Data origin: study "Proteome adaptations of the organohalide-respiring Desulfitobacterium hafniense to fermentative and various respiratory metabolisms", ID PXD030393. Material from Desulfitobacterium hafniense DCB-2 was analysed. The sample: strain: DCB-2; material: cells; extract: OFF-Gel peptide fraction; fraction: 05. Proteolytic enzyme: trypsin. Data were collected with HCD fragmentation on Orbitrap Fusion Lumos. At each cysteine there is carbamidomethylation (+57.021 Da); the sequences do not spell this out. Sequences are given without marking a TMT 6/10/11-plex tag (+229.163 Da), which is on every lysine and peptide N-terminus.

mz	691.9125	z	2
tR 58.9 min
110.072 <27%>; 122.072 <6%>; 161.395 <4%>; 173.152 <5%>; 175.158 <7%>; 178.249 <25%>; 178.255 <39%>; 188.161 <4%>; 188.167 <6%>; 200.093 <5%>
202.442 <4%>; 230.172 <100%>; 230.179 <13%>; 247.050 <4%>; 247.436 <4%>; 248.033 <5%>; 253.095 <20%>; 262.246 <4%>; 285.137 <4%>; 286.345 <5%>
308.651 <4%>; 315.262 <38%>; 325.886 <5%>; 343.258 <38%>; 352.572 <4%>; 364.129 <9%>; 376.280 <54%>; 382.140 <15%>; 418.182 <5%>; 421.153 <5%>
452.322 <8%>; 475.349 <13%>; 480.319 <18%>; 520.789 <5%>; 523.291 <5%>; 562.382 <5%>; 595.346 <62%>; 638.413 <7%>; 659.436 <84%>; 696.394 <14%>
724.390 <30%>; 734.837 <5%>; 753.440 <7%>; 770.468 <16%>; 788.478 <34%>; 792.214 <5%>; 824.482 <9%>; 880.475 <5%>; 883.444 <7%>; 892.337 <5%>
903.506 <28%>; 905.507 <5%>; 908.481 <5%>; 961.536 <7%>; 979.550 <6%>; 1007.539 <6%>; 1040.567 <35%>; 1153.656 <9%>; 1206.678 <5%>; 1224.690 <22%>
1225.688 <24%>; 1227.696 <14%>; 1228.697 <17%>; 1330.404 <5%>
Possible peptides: {"IHDEPSVK": "firm"}
Modified residues: only the fixed ones | Molecular formula: C56[13C]8H105N13[15N]2O18 | Monoisotopic mass: 1381.7971 Da | Precursor mass error: +9.6 ppm | Share of listed intensity explained: 67% | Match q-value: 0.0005 | Protein's organism: Desulfitobacterium hafniense | Observed mass: 1381.810 Da
What each peak is:
- tag ion, 230.172
- y4+, 659.436
- b3+, 595.346
- y1+, 376.280
- a1+, 315.262
- b1+, 343.258
- y7+, 1040.567
- y5+, 788.478
- b4+, 724.390
- y6+, 903.506
- immonium H, 110.072
- internal HD, 253.095
- b2+, 480.319
- y5-H2O+, 770.468
- internal HDE, 382.140
- a4+, 696.394
- y2+, 475.349
- internal HDE-H2O, 364.129
- a2+, 452.322
- b7+, 1007.539
- a7+, 979.550
- y7++, 520.789
- b6+, 908.481
- y3+, 562.382